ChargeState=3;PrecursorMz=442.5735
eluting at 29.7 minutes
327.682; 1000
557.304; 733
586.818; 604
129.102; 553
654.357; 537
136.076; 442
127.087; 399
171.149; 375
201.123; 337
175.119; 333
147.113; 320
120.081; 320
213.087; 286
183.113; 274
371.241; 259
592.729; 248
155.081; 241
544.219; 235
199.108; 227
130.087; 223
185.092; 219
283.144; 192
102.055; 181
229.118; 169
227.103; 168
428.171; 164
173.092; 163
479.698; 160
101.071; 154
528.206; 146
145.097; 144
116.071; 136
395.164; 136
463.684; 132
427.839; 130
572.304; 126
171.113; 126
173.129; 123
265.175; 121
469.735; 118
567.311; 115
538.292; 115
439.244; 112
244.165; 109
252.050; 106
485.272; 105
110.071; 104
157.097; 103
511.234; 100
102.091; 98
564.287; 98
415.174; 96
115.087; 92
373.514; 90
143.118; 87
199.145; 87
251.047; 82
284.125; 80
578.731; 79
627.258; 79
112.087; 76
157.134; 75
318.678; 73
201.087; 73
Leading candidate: VVTAQDHDVTIK (60%)
Ions assigned: y1 147.113, y10²⁺ 564.287, b2 199.145, y1-H2O 129.102, y1-NH3 130.087, y8-NH3²⁺ 469.735, a2 171.149, imm Q 101.071, imm H 110.071

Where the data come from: Species: Drosophila melanogaster. Digestion enzyme: trypsin. For these measurements the instrument was Q Exactive and fragmentation was done by HCD.